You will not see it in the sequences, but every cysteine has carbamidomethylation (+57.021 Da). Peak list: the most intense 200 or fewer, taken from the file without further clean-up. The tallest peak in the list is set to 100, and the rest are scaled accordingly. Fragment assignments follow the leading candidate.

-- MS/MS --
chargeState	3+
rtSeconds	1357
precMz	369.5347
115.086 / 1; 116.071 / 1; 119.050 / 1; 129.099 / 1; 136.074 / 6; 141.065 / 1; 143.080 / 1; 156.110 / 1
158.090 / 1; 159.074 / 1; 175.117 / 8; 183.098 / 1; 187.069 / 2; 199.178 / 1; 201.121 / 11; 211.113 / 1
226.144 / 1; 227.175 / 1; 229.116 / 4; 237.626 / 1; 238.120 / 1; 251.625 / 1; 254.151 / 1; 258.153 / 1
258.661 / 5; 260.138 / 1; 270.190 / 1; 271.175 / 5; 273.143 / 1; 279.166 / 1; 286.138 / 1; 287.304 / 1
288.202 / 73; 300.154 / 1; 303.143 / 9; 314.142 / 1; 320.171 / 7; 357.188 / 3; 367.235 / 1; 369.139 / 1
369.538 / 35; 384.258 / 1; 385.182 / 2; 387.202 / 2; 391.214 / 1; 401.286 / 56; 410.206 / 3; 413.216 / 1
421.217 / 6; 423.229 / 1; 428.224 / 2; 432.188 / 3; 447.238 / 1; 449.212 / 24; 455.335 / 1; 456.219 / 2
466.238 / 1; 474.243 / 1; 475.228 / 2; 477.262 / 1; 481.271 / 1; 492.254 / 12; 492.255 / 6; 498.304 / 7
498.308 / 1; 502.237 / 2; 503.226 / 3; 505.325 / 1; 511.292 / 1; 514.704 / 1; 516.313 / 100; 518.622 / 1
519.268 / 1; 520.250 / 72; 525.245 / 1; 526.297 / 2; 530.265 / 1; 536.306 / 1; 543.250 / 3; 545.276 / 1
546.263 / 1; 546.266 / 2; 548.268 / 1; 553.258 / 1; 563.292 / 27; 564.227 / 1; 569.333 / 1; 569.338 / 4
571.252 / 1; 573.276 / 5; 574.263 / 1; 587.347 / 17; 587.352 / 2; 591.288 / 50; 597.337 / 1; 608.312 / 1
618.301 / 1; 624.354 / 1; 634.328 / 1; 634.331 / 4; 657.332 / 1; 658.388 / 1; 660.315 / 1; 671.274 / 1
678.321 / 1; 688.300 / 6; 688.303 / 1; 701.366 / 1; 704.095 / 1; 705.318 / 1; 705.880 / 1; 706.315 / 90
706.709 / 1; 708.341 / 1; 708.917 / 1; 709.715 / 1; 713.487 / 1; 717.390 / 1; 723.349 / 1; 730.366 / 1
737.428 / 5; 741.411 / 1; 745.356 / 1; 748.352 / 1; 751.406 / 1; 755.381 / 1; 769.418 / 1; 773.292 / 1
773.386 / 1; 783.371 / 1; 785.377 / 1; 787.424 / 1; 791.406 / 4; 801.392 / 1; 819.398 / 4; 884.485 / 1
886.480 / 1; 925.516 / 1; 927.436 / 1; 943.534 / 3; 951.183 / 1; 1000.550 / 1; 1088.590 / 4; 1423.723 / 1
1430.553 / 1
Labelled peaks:
y_1 175.117
y_2 288.202
y_3 401.286
y_4 516.313
y_4(2+) 258.661
y_5 587.352
y_6 658.388
y_7 787.424
y_8 943.534
b_2 320.171
b_3 449.212
b_4 520.250
b_5 591.288
b_6 706.315
b_7 819.398
b_7(2+) 410.206
y_1-NH3 158.090
y_2-H2O 270.190
y_2-NH3 271.175
y_3-NH3 384.258
y_4-H2O 498.304
y_5-H2O 569.338
y_7-H2O 769.418
y_8-H2O 925.516
b_2-NH3 303.143
b_3-NH3 432.188
b_4-H2O 502.237
b_4-NH3 503.226
b_4-H2O(2+) 251.625
b_5-H2O 573.276
b_5-NH3 574.263
b_6-H2O 688.303
b_7-H2O 801.392
a_3 421.217
a_4 492.255
a_5 563.292
a_6 678.321
a_7 791.406
parent(3+) 369.538
int. AA-CO 115.086
int. AA 143.080
int. AD 187.069
int. II-CO 199.178
int. DI-CO 201.121
int. II 227.175
int. DI 229.116
int. ADI 300.154
int. REA 357.188
int. REAA 428.224
Imm-Y 136.074
Candidate: YREAADIIR (prob. 0.99)
Modifications: none
Precursor mass error: -5.2 ppm
Share of listed intensity explained: 86%
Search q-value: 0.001
Order not shown by the fragments: none

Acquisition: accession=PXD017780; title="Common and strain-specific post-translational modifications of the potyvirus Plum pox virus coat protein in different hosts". The sample: material: purified virions; extract: phosphopeptide enrichment (IMAC). Digestion enzyme: trypsin. The instrument used was TripleTOF 5600.